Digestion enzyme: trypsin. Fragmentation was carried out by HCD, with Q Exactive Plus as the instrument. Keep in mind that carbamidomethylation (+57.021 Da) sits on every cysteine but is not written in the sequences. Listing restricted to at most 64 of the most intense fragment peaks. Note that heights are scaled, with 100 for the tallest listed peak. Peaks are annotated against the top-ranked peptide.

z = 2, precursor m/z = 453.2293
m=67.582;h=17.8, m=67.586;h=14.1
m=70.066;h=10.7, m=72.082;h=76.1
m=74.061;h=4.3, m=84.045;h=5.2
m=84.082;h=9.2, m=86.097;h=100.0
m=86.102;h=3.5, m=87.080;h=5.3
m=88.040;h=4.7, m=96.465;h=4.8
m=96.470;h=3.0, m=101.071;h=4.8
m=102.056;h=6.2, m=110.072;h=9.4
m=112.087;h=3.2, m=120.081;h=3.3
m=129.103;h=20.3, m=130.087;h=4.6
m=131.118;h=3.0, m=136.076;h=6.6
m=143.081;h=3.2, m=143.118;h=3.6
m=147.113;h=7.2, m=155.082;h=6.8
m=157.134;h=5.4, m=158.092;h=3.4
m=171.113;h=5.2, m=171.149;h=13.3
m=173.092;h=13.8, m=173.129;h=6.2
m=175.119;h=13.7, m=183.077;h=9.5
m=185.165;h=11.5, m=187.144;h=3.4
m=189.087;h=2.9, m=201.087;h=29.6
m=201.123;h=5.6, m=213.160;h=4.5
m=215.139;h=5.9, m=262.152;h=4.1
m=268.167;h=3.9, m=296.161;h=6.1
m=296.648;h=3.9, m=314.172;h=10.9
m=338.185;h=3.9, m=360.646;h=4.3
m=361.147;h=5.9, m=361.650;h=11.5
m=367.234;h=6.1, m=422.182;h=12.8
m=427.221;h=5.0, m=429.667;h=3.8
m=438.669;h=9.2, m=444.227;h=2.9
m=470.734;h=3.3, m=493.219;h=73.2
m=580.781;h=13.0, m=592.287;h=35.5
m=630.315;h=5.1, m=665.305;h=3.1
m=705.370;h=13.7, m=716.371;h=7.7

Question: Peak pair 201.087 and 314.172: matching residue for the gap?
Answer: The two peaks differ by 113.085; this matches leucine or isoleucine (L/I), residue mass 113.084.

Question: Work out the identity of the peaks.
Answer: immonium L/I (86.097) | immonium V (72.082) | y(4) (493.219) | y(5) (592.287) | b(2) (201.087) | a(2) (173.092) | y(6) (705.370) | y(1) (175.119) | y(3) (422.182) | int(LV-CO) (185.165) | b(3) (314.172) | b(2)-H2O (183.077) | a(1) (102.056) | b(3)-H2O (296.161) | immonium E-H2O (84.045) | int(VA) (171.113) | int(LV) (213.160) | y(2) (262.152) | y(5)^2 (296.648) | int(VA-CO) (143.118) | y(1)-NH3 (158.092) | immonium R-NH3 (112.087) | precursor-H2O^2 (444.227)

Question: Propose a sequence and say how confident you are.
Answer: {"EALVACSR": "near certain, 99%"}